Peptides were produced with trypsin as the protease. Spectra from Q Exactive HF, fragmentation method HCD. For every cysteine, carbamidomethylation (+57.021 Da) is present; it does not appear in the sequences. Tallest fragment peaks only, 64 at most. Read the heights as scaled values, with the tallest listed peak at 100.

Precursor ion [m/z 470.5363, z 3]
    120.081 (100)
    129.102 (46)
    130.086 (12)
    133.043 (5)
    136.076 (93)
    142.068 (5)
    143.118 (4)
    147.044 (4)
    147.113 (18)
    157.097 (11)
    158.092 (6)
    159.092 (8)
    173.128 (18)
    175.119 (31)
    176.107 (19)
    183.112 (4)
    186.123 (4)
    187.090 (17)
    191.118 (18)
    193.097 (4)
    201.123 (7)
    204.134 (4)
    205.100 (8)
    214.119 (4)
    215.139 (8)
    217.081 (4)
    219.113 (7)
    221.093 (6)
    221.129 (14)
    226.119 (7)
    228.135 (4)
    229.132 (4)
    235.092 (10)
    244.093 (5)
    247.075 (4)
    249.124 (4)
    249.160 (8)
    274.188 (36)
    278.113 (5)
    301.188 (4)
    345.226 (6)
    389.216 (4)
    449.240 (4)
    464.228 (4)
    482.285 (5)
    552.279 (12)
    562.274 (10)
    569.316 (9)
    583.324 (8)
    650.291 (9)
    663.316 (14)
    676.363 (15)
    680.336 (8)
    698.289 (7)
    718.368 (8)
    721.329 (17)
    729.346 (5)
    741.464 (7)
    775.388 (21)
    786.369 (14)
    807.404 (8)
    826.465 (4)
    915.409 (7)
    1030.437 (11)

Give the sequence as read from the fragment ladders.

At charge 3+, a precursor m/z of 470.5363 gives a neutral mass of 1408.587 Da.

With water plus a proton (19.018) as the starting point, the y ladder from the C-terminus reads:
y1 175.119: +156.101 = R
y2 274.188: +99.069 = V
y3 345.226: +71.038 = A
y4 482.285: +137.059 = H
y5 569.316: +87.031 = S
y6 729.346: +160.030 = C(+57.02)
y7 786.369: +57.023 = G
y8 915.409: +129.040 = E
y9 1030.437: +115.028 = D
Whole peptide (MH+) minus the last y ion: 379.16 = a gap, not read here

Putting the steps together: [379.16 Da]DEGCSHAVR. This is not a full sequence.

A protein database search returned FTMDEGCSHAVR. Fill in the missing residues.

- FTM: calculated 379.157, observed 379.16
Peptide mass: 1408.586 Da (calculated).

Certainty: 99%
What each peak is: {"Imm-F": 120.081, "Imm-C(cam)": 133.043, "y1-NH3": 158.092, "y1": 175.119, "a2": 221.129, "b2": 249.124, "y2": 274.188, "y3": 345.226, "y4": 482.285, "y5": 569.316, "y6": 729.346, "y7": 786.369, "y8": 915.409, "y9": 1030.437}